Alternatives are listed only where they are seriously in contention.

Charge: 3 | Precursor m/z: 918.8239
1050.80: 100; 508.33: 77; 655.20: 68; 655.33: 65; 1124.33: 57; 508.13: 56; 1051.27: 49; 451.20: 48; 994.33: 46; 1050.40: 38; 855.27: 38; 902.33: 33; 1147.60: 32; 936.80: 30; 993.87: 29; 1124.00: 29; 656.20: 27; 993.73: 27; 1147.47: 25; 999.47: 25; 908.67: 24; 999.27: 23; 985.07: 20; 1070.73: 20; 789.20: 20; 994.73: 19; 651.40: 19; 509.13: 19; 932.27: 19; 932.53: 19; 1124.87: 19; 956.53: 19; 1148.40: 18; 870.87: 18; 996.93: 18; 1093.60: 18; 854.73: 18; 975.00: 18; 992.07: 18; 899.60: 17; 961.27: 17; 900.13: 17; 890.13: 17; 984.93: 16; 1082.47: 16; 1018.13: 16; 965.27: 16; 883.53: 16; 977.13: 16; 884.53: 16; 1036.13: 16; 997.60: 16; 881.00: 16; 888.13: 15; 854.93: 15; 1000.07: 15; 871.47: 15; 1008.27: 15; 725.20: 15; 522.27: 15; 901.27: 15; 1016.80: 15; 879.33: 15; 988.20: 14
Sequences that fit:
#1 (+304.21)-NLPYK(+114.03)ITAEEMYDIFGK(+304.21)	90%
Modified residues: a TMTpro tag on the N-terminus, glutarylation on K5 and a TMTpro tag on K17
Theoretical neutral mass: 2753.4483 Da
Error: +0.6 ppm
Intensity explained: 30%
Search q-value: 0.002
Protein match: Splicing factor 3B subunit 6 (SF3B6, Q9Y3B4)
Species: Homo sapiens
Stretches of unproven order: N1-I6, T7-M11
Peak identities:
* 451.20 = y1
* 508.33 = y2
* 509.13 = y2 isotope
* 655.20 = y3
* 855.27 = b11^2
* 883.53 = y5
* 994.33 = b13^2
* 1050.80 = b14^2
* 1124.33 = b15^2
* 1147.60 = b6

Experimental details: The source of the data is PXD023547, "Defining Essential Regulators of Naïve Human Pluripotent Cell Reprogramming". Sampled organism(s): Homo sapiens. Conditions of this sample: material: pluripotent stem cell chromatin; extract: anti-PCGF3+5 chromatin immunoprecipitation (RIME). Protein digestion was performed with trypsin. Fragmentation was carried out by CID, with Orbitrap Fusion Lumos as the instrument. Fragments were measured at unit resolution, so match them within 0.5 m/z.